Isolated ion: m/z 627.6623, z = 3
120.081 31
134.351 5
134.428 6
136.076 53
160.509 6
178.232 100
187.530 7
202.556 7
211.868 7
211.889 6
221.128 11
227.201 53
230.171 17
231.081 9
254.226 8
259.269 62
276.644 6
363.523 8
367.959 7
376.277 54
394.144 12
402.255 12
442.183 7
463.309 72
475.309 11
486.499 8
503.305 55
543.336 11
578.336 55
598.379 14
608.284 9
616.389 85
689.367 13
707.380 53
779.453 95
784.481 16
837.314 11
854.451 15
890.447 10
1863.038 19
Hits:
1. (tmt)-TATIYM(ox)TFEN(deam)SK(tmt) | 0.99
Mods: a TMT 6/10/11-plex tag on the N-terminus, oxidation on M6, deamidation on N10 and a TMT 6/10/11-plex tag on K12 | Chemical formula: C78[13C]8H135N15[15N]2O27S | Calculated monoisotopic mass: 1879.9643 Da | Mass error: +0.4 ppm | Intensity explained: 61% | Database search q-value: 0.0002 | Protein match: Spore coat protein GerQ (gerQ, P39620) | Residues: 110-121
What each peak is: 376.28 is y1+, 463.31 is y2+, 578.34 is y3+, 707.38 is y4+, 854.45 is y5+, 402.26 is b2+, 503.31 is b3+, 616.39 is b4+, 779.45 is b5+, 689.37 is y4-H2O+, 598.38 is b4-H2O+, 475.31 is a3+, 120.08 is immonium F, 136.08 is immonium Y, 230.17 is intact tag

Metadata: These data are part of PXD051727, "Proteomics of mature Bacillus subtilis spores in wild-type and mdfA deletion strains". Organism(s): Bacillus subtilis PY79. Recorded for this sample: strain: PY79; material: mature spores; extract: high pH reversed-phase peptide fraction; fraction: 3. The proteins underwent trypsin digestion. Mass spectrometer: Orbitrap Fusion.